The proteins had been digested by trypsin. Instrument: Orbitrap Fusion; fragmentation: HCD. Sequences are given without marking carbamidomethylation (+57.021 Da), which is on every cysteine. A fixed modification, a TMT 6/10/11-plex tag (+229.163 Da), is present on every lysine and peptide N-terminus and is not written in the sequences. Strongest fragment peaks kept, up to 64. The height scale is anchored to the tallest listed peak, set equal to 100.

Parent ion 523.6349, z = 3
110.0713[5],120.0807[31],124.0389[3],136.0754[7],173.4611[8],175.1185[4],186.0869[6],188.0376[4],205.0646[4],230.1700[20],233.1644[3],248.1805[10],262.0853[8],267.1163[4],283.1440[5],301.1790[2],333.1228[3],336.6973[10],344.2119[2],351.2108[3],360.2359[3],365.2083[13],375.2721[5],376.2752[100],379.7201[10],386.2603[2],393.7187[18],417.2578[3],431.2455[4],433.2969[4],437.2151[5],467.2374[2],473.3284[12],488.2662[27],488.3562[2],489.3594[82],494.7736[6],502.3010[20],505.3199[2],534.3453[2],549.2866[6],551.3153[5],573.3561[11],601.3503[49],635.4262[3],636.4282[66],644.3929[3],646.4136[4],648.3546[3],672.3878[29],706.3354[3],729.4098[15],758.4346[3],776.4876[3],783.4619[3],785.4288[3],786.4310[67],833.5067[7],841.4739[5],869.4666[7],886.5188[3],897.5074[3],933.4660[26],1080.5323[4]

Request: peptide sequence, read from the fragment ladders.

The precursor sits at m/z 523.6349 with charge 3+, so the neutral mass is 1567.883 Da.

y ladder (C-terminus first), start = water + proton (19.018):
y1 376.2752: +357.2574 = K(+229.16)
y2 489.3594: +113.0842 = L/I
y3 636.4282: +147.0688 = F
y4 783.4619: +147.0337 = M(+15.99)
y ion 897.5074: +114.0455 = possibly N, or G + G
From the last y ion to the whole peptide (MH+): 671.38 = a stretch that the mass alone does not identify

b series (read from the N-terminus; start 1.007, a proton):
b1 344.2119: +343.2046 = N with the terminal +229.16
b2 431.2455: +87.0336 = S
b3 488.2662: +57.0207 = G
b4 601.3503: +113.0841 = L/I
b5 672.3878: +71.0375 = A
b6 729.4098: +57.0220 = G
b7 786.4310: +57.0212 = G
b8 933.4660: +147.0350 = M(+15.99)
b9 1080.5323: +147.0663 = F
Beyond the last b ion, up to the whole peptide (MH+, less water): 470.35 = a gap (could be K(+229.16) + L/I, in either order)

Result: NSGIAGGM[Oxidation]FLK, 1567.880 Da (calculated). The masses do not tell L from I, so that choice is not read from the ladders.

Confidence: 99%
Peak annotations: 120.0807 immonium F; 186.0869 int AGG; 205.0646 int GM[Oxidation]; 230.1700 tag ion; 262.0853 int GGM[Oxidation]; 333.1228 int AGGM[Oxidation]; 344.2119 b1; 376.2752 y1; 431.2455 b2; 488.2662 b3; 489.3594 y2; 502.3010 precursor-CH4SO+++; 573.3561 a4; 601.3503 b4; 636.4282 y3; 644.3929 a5; 672.3878 b5; 729.4098 b6; 758.4346 a7; 776.4876 y5-CH4SO; 783.4619 y4; 786.4310 b7; 833.5067 y6-CH4SO; 869.4666 b8-CH4SO; 897.5074 y6; 933.4660 b8; 1080.5323 b9